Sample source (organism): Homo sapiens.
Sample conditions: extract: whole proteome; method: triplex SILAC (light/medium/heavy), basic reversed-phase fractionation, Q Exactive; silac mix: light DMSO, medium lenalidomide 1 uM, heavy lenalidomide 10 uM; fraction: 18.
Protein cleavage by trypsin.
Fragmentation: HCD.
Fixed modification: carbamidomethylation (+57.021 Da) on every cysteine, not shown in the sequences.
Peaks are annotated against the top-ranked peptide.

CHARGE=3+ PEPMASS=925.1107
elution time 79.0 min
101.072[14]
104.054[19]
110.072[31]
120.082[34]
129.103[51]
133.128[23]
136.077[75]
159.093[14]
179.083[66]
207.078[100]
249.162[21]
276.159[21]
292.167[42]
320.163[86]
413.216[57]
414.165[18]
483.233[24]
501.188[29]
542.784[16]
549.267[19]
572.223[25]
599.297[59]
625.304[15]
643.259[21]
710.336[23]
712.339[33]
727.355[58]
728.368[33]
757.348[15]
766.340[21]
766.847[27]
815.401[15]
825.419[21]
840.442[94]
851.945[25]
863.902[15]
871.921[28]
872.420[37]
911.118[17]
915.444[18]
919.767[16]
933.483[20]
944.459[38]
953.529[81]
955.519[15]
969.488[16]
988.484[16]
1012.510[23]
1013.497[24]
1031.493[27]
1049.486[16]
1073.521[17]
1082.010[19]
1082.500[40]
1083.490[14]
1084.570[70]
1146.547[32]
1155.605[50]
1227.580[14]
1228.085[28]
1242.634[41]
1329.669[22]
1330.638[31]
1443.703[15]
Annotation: 276.16 [y2]; 413.22 [y3]; 599.30 [y4]; 727.36 [y5]; 840.44 [y6]; 953.53 [y7]; 1084.57 [y8]; 542.78 [y8++]; 1155.61 [y9]; 1242.63 [y10]; 1329.67 [y11]; 1443.70 [y12]; 871.92 [y15++]; 915.44 [y16++]; 1082.01 [y19++]; 1227.58 [y21++]; 207.08 [b1]; 320.16 [b2]; 483.23 [b3]; 815.40 [b6]; 944.46 [b7]; 1031.49 [b8]; 766.34 [b13++]; 129.10 [y1-H2O]; 710.34 [y5-NH3]; 757.35 [b13-H2O++]; 179.08 [a1]; 292.17 [a2]; 414.17 [int PSDN]; 101.07 [immonium Q]; 104.05 [immonium M]; 110.07 [immonium H]; 120.08 [immonium F]; 136.08 [immonium Y]; 159.09 [immonium W]; 766.85 [b13++ isotope]; 872.42 [y15++ isotope]; 1228.09 [y21++ isotope]
Best candidate: (carb)-YIYKGFESPSDNSSAMLLQWHEK
Conf.: 99%
Next best: none
Theoretical neutral mass: 2772.2854 Da
Matched intensity: 72%
Cleavages seen: 18 of 22
Protein match: Actin-related protein 2/3 complex subunit 5 (ARPC5, O15511)
Organism: Homo sapiens
Measured neutral mass: 2772.310 Da
Residues whose order the peaks leave open: G5-F6, P9-D11, E22-K23